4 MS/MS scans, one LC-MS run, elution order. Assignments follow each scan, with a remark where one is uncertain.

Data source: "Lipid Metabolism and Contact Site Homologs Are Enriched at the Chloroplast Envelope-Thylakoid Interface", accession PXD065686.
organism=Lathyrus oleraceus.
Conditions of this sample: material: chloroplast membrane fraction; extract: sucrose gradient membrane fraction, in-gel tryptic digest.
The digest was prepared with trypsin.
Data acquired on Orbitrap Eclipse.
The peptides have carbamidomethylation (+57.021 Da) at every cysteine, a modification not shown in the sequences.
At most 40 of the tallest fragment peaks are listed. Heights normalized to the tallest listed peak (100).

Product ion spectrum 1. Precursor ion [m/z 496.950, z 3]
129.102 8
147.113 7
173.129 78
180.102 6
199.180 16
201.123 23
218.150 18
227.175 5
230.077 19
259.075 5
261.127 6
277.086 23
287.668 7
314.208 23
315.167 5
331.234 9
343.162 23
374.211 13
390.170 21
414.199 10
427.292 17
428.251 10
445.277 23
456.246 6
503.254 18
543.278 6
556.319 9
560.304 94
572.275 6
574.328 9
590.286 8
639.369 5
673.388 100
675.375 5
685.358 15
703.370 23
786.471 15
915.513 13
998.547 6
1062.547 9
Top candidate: TVLIM[+15.9949]ELIN[+0.9840]NIAK
Assignment confidence: 98%
Chemical formula: C66H117N15O21S; Calculated mass: 1487.8269 Da; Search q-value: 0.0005
Annotated peaks:
129.102 8 y1-18
147.113 7 y1
173.129 78 a2
180.102 6 none
199.180 16 int(LI-28)
201.123 23 b2
218.150 18 y2
227.175 5 int(LI)
230.077 19 int(N[+0.9840]N)
259.075 5 int(M[+15.9949]E-18)
261.127 6 int(IM[+15.9949])
277.086 23 int(M[+15.9949]E)
287.668 7 none
314.208 23 b3
315.167 5 none
331.234 9 y3
343.162 23 int(IN[+0.9840]N)
374.211 13 int(LIM[+15.9949])
390.170 21 int(IM[+15.9949]E)
414.199 10 int(N[+0.9840]NIA)
427.292 17 b4
428.251 10 y4-17
445.277 23 y4
456.246 6 int(LIN[+0.9840]N)
503.254 18 int(LIM[+15.9949]E)
543.278 6 y5-17
556.319 9 b5-18
560.304 94 y5
572.275 6 none
574.328 9 b5
590.286 8 none
639.369 5 b6-64
673.388 100 y6
675.375 5 a6
685.358 15 b6-18
703.370 23 b6
786.471 15 y7
915.513 13 y8
998.547 6 y9-64
1062.547 9 y9

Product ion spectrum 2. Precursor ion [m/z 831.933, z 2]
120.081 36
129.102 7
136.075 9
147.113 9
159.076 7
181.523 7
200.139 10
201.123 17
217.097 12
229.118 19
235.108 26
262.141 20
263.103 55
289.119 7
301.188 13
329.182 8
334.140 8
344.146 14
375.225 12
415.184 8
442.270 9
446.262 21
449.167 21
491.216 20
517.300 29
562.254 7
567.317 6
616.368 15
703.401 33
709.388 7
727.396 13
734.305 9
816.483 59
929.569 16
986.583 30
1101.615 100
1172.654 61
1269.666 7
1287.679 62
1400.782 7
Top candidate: FDIDAN[+0.9840]GILSVAAIDK
Assignment confidence: 99%
Chemical formula: C74H119N17O26; Calculated mass: 1661.8512 Da; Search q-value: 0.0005
Annotated peaks:
120.081 36 imm(F)
129.102 7 y1-18
136.075 9 none
147.113 9 y1
159.076 7 none
181.523 7 none
200.139 10 none
201.123 17 int(LS)
217.097 12 none
229.118 19 int(DI)
235.108 26 a2
262.141 20 y2
263.103 55 b2
289.119 7 none
301.188 13 none
329.182 8 int(SVAA)
334.140 8 none
344.146 14 int(DID)
375.225 12 y3
415.184 8 int(DIDA)
442.270 9 none
446.262 21 y4
449.167 21 none
491.216 20 b4
517.300 29 y5
562.254 7 b5
567.317 6 none
616.368 15 y6
703.401 33 y7
709.388 7 none
727.396 13 none
734.305 9 b7
816.483 59 y8
929.569 16 y9
986.583 30 y10
1101.615 100 y11
1172.654 61 y12
1269.666 7 y13-18
1287.679 62 y13
1400.782 7 y14

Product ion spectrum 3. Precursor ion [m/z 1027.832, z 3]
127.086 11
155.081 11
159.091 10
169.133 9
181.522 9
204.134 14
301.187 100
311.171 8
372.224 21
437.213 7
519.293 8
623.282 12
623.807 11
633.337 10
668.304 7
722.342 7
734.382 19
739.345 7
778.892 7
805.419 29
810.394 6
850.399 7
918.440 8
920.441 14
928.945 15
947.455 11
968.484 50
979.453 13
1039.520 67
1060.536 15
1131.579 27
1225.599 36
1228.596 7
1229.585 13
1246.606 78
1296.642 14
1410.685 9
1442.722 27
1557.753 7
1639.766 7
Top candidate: GPIENLADHLADPVN[+0.9840]NNAWAYATNFAPGK
Assignment confidence: 60%
Alternative assignments: GPIENLADHLADPVNN[+0.9840]NAWAYATNFAPGK (prob. 35%)
Annotated peaks, taking the likeliest candidate:
127.086 11 a2
155.081 11 b2
159.091 10 imm(W)
169.133 9 none
181.522 9 none
204.134 14 y2
301.187 100 y3
311.171 8 none
372.224 21 y4
437.213 7 int(LADH)
519.293 8 y5
623.282 12 none
623.807 11 b12(2+)
633.337 10 y6
668.304 7 none
722.342 7 none
734.382 19 y7
739.345 7 none
778.892 7 none
805.419 29 y8
810.394 6 b8
850.399 7 none
918.440 8 y17(2+)
920.441 14 none
928.945 15 b18(2+)
947.455 11 b9
968.484 50 y9
979.453 13 none
1039.520 67 y10
1060.536 15 b10
1131.579 27 b11
1225.599 36 y11
1228.596 7 b12-18
1229.585 13 y23(2+)
1246.606 78 b12
1296.642 14 y12
1410.685 9 y13
1442.722 27 b14
1557.753 7 b15
1639.766 7 y15

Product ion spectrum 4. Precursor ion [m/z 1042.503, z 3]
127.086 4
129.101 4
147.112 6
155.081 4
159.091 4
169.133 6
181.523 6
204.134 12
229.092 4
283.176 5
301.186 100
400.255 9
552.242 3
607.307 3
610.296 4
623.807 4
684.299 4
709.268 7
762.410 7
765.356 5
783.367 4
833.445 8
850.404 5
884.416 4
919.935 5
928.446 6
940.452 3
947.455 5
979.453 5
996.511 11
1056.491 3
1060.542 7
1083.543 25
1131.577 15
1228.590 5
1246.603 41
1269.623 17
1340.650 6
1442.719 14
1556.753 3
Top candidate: GPLENLADHLADPVNNN[+0.9840]AWSYATNFVPGK
Assignment confidence: 45%
Alternative assignments: GPLENLADHLADPVNN[+0.9840]NAWSYATNFVPGK (prob. 35%); GPLENLADHLADPVN[+0.9840]NNAWSYATNFVPGK (prob. 15%)
Annotated peaks, taking the likeliest candidate:
127.086 4 a2
129.101 4 y1-18
147.112 6 y1
155.081 4 b2
159.091 4 imm(W)
169.133 6 none
181.523 6 none
204.134 12 y2
229.092 4 int(NN)
283.176 5 y3-18
301.186 100 y3
400.255 9 y4
552.242 3 none
607.307 3 b6-17
610.296 4 none
623.807 4 b12(2+)
684.299 4 none
709.268 7 none
762.410 7 y7
765.356 5 none
783.367 4 none
833.445 8 y8
850.404 5 none
884.416 4 b17-18(2+)
919.935 5 b18-18(2+)
928.446 6 none
940.452 3 y17(2+)
947.455 5 b9
979.453 5 none
996.511 11 y9
1056.491 3 b20-18(2+)
1060.542 7 b10
1083.543 25 y10
1131.577 15 b11
1228.590 5 b12-18
1246.603 41 b12
1269.623 17 y11
1340.650 6 y12
1442.719 14 b14
1556.753 3 b15